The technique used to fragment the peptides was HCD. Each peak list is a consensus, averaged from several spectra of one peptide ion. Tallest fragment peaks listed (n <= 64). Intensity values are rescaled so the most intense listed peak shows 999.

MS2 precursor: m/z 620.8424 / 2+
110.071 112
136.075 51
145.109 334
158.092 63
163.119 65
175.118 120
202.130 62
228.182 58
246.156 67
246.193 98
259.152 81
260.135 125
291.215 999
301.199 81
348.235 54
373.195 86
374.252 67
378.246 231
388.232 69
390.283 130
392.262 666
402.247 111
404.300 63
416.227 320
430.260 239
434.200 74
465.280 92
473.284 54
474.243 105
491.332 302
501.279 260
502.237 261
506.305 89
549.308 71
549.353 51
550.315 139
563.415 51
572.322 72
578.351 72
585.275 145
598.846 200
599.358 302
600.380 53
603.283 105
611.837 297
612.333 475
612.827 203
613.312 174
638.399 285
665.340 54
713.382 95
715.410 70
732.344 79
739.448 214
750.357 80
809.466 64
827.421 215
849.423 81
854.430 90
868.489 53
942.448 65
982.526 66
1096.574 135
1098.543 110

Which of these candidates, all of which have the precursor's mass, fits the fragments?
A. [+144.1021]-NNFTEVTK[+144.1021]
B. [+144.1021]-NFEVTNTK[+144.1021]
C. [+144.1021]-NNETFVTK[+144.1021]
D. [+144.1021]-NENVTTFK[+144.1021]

C, that is, [+144.1021]-NNETFVTK[+144.1021]. Matching the b and y ions to the spectrum gives 9 for A, 6 for B, 13 for C and 5 for D.

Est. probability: 99%
Identified fragments:
145.109 → intact tag
259.152 → b1
291.215 → y1
373.195 → b2
374.252 → y2-H2O
392.262 → y2
474.243 → a3
491.332 → y3
502.237 → b3
585.275 → b4-H2O
603.283 → b4
611.837 → prec-H2O++
612.333 → prec-NH3++
612.827 → prec-NH3++ 13C
638.399 → y4
732.344 → b5-H2O
739.448 → y5
750.357 → b5
849.423 → b6
868.489 → y6
982.526 → y7